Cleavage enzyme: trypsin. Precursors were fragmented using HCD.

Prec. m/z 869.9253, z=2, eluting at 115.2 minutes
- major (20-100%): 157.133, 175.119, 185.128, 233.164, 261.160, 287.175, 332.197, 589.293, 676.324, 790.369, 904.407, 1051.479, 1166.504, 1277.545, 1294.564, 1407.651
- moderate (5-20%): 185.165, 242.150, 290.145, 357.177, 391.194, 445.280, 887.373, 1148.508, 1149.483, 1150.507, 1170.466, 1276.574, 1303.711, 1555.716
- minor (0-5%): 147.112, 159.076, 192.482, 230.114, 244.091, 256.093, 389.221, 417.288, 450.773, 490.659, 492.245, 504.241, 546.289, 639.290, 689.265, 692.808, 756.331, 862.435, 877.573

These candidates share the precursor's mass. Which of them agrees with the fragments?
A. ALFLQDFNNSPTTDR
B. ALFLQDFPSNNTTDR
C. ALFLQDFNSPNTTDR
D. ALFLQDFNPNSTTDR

ALFLQDFNNSPTTDR, candidate A.

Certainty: 0.99
Interpreted peaks: y1 +R at 175.119; y2 +D at 290.145; y3 +T at 391.194; y4 +T at 492.245; y5 +P at 589.293; y6 +S at 676.324; y7 +N at 790.369; y8 +N at 904.407; y9 +F at 1051.479; y10 +D at 1166.504; y11 +Q at 1294.564; y12 +L at 1407.651; b2 +AL at 185.128; b3 +F at 332.197; b4 +L at 445.280; y10-17 at 1149.483; y11-17 at 1277.545; a2 at 157.133; a4 at 417.288; int. LF-28 at 233.164; int. LQ at 242.150; int. QD at 244.091; int. LF at 261.160; int. LQD at 357.177; int. FLQ at 389.221; int. FLQD at 504.241